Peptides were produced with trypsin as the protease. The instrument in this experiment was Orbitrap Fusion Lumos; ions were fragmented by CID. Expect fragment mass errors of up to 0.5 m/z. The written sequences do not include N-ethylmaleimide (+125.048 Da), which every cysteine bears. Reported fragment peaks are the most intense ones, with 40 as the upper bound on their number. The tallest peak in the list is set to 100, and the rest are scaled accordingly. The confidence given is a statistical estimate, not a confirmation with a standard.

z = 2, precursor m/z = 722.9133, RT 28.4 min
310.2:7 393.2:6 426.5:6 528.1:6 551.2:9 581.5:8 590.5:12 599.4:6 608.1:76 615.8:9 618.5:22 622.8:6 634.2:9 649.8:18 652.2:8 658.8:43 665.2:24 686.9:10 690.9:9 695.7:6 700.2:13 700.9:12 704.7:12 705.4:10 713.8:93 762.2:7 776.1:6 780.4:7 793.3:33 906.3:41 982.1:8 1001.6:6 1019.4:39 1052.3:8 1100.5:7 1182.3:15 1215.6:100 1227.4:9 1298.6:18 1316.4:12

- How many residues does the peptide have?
  Residues: 14.

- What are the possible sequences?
  KTPVLIQTSMGAAK (secure, 99%)

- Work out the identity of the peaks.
  310.2 is b3-NH3+, 599.4 is y12-H2O++, 608.1 is y12++, 634.2 is b6-H2O+, 649.8 is b13++ or y13-H2O++, 652.2 is b6+, 658.8 is y13++, 665.2 is y7+, 713.8 is p-H2O++, 762.2 is b7-H2O+, 780.4 is b7+, 793.3 is y8+, 906.3 is y9+, 1001.6 is y10-H2O+, 1019.4 is y10+, 1100.5 is y11-H2O+, 1215.6 is y12+, 1227.4 is b12+, 1298.6 is b13+, 1316.4 is y13+

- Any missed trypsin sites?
  1 found, after K1.

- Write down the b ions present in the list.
  b6, b7, b12 and b13.

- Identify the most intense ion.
  The annotation at m/z 1215.6 is y12+, which stands for the last 12 residues (PVLIQTSMGAAK), charge 1+.

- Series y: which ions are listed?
  y7, y8, y9, y10, y12 and y13.